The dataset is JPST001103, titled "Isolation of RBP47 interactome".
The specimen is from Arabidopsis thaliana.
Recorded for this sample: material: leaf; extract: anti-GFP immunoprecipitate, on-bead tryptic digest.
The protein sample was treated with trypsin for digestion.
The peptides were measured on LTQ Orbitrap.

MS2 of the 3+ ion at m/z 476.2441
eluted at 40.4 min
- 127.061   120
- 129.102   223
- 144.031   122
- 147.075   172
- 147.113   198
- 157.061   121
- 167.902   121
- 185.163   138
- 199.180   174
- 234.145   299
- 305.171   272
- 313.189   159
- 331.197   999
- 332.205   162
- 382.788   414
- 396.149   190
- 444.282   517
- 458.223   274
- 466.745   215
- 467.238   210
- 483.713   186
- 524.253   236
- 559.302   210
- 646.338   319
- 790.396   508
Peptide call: KHEELGSSDLPSK (99%)
Modified residues: none; Error: +0.3 ppm; Share of listed intensity explained: 62%; Bond coverage: 8 of 12; Measured neutral mass: 1425.710 Da
Peaks accounted for: 129.102 (y1-H2O), 147.113 (y1), 234.145 (y2), 313.189 (y3-H2O), 331.197 (y3), 396.149 (int. HEE), 444.282 (y4), 483.713 (b9-NH3^2+), 524.253 (b4), 559.302 (y5), 646.338 (y6), 790.396 (y8)